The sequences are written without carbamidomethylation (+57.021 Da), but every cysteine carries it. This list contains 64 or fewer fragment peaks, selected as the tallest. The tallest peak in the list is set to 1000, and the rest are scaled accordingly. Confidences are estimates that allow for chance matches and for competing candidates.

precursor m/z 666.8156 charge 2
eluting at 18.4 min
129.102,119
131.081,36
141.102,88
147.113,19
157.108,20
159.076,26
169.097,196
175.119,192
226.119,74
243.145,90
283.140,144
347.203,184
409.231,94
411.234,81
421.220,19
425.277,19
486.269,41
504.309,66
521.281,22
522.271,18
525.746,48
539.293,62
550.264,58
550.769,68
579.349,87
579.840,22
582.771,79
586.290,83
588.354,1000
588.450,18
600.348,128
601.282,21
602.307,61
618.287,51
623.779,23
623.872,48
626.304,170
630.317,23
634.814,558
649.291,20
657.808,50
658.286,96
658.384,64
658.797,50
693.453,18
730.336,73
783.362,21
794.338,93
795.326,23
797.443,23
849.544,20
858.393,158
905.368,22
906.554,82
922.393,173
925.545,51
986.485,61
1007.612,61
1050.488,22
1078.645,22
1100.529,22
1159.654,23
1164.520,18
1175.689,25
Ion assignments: 175.119 [y1 +R] | 421.220 [y3 +VM(+15.99)] | 550.264 [y4 +E] | 794.338 [y6 +ED] | 922.393 [y7 +Q] | 1050.488 [y8 +K] | 525.746 [y8^2+] | 1164.520 [y9 +N] | 582.771 [y9^2+] | 618.287 [y10^2+ +A] | 169.097 [b2 +PA] | 283.140 [b3 +N] | 411.234 [b4 +K] | 539.293 [b5 +Q] | 783.362 [b7 +ED] | 157.108 [y1-H2O] | 486.269 [y4-CH4SO] | 730.336 [y6-CH4SO] | 858.393 [y7-CH4SO] | 905.368 [y7-NH3] | 986.485 [y8-CH4SO] | 1100.529 [y9-CH4SO] | 550.769 [y9-CH4SO^2+] | 586.290 [y10-CH4SO^2+] | 521.281 [b5-H2O] | 522.271 [b5-NH3] | 141.102 [a2] | 634.814 [p-CH4SO^2+] | 657.808 [p-H2O^2+]
Top hit: PANKQEDEVM(+15.99)R
Confidence in the match: high, 99%
Modifications: oxidation on M10
Elemental formula: C53H89N17O21S
Monoisotopic mass: 1331.6140 Da
Error: +2.0 ppm
Residues whose order the peaks leave open: E6-D7, V9-M10

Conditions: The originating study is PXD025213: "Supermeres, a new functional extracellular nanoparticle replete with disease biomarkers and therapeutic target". Sample source (organism): Homo sapiens. For digestion, trypsin was used. MS instrument: Q Exactive Plus | fragmentation: HCD.